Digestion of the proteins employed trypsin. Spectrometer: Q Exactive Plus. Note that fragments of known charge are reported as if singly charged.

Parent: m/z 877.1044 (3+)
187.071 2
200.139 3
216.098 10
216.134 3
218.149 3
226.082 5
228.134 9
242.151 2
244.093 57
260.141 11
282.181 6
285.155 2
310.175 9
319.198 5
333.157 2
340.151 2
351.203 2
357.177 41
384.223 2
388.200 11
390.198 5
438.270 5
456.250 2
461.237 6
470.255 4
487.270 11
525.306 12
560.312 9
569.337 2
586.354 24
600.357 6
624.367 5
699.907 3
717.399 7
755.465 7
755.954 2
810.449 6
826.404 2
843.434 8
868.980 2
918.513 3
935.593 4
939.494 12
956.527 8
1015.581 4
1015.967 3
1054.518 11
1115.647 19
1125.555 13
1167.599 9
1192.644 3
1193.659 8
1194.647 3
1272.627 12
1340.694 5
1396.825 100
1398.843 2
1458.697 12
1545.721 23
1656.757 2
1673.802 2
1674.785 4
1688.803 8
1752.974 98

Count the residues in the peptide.
Peptide length = 22 residues.

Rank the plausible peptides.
{"MKQVLNEIQSGEFADEWVSKYK": "99%"}

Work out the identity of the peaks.
int. LNE = 357.177; y13 = 1545.721; y9 = 1125.555; y7 = 939.494; y10 = 1272.627; y4 = 525.306; y12 = 1458.697; b3 = 388.200; y8 = 1054.518; b2 = 260.141; b4 = 487.270; y2 = 310.175; b7 = 843.434; b8 = 956.527; y7-18^2 = 461.237; y6 = 810.449; b5 = 600.357; y5 = 624.367; y3 = 438.270; y7^2 = 470.255; y14 = 1673.802; b7-17 = 826.404; y14-17 = 1656.757

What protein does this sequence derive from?
Ketol-acid reductoisomerase (NADP(+)) (ilvC, A0A060HPS6), residues 276 to 297.

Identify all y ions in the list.
y2, y3, y4, y5, y6, y7, y8, y9, y10, y12, y13 and y14.

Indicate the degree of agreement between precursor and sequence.
That is an error of +0.8 ppm, since the calculated m/z is 877.1037.